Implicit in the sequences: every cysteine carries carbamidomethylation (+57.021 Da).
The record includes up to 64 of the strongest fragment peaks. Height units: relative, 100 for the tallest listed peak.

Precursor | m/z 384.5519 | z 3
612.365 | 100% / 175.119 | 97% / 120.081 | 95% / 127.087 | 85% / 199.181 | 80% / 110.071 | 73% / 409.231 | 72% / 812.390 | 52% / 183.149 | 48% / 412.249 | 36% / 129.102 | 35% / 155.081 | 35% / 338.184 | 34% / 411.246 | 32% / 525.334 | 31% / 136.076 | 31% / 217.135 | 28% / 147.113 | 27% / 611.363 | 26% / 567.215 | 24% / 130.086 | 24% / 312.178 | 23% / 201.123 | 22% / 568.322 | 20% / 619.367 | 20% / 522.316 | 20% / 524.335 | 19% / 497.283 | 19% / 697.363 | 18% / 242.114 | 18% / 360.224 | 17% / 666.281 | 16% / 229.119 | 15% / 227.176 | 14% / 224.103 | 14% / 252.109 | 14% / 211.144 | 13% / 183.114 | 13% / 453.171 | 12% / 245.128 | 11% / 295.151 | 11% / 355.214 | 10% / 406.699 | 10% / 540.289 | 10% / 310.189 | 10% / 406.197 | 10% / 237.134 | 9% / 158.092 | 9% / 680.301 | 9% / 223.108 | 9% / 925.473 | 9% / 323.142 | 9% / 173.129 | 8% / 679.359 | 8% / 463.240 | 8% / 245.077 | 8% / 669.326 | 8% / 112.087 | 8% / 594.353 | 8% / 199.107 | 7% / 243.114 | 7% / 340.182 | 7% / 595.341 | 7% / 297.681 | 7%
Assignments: {"147.113": "y1", "360.224": "y3", "497.283": "y4", "568.322": "y5", "697.363": "y6", "812.390": "y7", "406.699": "y7²⁺", "925.473": "y8", "463.240": "y8²⁺", "227.176": "b2", "129.102": "y1-H2O", "130.086": "y1-NH3", "679.359": "y6-H2O", "340.182": "y6-H2O²⁺", "199.181": "a2", "453.171": "int(DEAH)", "110.071": "imm(H)"}
Potential peptides:
* IILDEAHNVK | near certain
Modified residues: none; Theoretical neutral mass: 1150.6346 Da; Mass error: -0.7 ppm; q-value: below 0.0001; From protein: Transcription termination factor 2 (TTF2, Q9UNY4); Location: 734-743; Taxon: Homo sapiens; Neutral mass: 1150.634 Da; Order not fixed by the main ion series: N8-V9

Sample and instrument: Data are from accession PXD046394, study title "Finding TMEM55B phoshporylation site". Species: Homo sapiens. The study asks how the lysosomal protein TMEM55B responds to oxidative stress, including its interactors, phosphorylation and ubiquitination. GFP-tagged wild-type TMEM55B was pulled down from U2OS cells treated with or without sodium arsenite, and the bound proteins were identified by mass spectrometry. Sample conditions: strain: U2OS; material: cells; genotype: TMEM55B wild type-GFP expression (adenovirus); treatment: sodium arsenite; dose: 300 µM; time: 2 h; extract: GFP pull-down, gel band, chymotrypsin digest. Fragmentation: HCD; instrument: Orbitrap Fusion Lumos.